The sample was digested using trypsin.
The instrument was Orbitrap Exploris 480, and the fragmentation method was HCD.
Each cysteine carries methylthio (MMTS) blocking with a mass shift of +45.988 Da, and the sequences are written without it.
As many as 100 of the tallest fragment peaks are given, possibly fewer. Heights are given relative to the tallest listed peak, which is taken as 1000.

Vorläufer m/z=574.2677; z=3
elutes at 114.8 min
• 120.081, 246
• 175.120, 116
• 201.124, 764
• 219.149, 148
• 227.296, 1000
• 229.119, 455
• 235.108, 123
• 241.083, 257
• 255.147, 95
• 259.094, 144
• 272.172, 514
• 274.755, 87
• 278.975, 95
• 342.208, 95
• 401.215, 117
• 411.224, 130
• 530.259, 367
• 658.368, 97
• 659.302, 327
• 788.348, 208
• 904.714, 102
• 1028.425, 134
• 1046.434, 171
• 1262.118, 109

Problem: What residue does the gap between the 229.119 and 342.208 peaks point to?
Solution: The gap equals 113.089 and corresponds to leucine or isoleucine (L/I), which has a residue mass of 113.084.

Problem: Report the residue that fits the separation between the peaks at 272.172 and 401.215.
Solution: They sit 129.043 apart, and that matches glutamate (E) (residue mass 129.043).

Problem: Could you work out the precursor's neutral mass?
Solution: First m/z − 1.00728, then × 3: 1719.781 Da.

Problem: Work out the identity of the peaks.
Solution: 120.08 F immonium; 175.12 y1; 201.12 a2; 229.12 b2; 235.11 internal-SF; 241.08 internal-EE-H2O; 255.15 y2-NH3; 259.09 internal-EE; 272.17 y2; 342.21 b3; 401.22 y3; 411.22 b4-H2O; 530.26 y4; 659.30 y5; 788.35 y6; 1028.43 y8-H2O; 1046.43 y8

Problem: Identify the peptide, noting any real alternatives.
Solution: DLLSFVEEEEEEPR [99%]

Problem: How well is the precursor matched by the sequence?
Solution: The computed m/z is 574.2686; the error is therefore -1.5 ppm.